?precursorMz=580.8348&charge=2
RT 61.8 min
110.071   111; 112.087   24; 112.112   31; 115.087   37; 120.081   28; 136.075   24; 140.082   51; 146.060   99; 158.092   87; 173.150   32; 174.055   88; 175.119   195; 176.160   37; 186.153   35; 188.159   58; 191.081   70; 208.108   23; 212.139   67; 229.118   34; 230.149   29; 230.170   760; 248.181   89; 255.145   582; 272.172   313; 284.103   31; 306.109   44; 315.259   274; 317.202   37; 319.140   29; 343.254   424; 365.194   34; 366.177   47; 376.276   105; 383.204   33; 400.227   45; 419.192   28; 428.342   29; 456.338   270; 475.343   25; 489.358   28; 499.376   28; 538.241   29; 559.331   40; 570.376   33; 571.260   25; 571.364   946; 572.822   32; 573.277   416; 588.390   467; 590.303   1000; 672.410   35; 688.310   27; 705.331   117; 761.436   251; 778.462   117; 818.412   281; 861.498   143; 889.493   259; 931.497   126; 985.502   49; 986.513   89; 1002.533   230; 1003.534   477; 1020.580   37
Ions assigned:
175.119  y(1)
272.172  y(2)
400.227  y(3)
590.303  y(4)
705.331  y(5)
818.412  y(6)
343.254  b(1)
456.338  b(2)
571.364  b(3)
761.436  b(4)
889.493  b(5)
158.092  y(1)-NH3
255.145  y(2)-NH3
383.204  y(3)-NH3
573.277  y(4)-NH3
688.310  y(5)-NH3
315.259  a(1)
428.342  a(2)
861.498  a(5)
229.118  int. LD
306.109  int. DW(+3.99)
319.140  int. W(+3.99)Q
419.192  int. LDW(+3.99)
112.087  imm(R-NH3)
230.170  tag ion
Peptide matches: {"(+229.16)-ILDW(+3.99)QPR": "90%"}
PTMs: a TMT 6/10/11-plex tag on the N-terminus and oxidation to kynurenine on W4; Molecular formula: C50[13C]4H86N13[15N]O14; Intensity explained: 69%; Bond coverage: 6 of 6; Stretches of unproven order: none

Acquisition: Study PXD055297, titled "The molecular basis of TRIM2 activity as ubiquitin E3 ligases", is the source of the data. The study covers Homo sapiens and Mus musculus. Sample conditions: method: TMT isobaric labelling, high pH reversed-phase fractionation, nanoLC-MS/MS DDA; fraction: fraction 3. Proteins were subjected to digestion with trypsin. Fragmentation was carried out by HCD.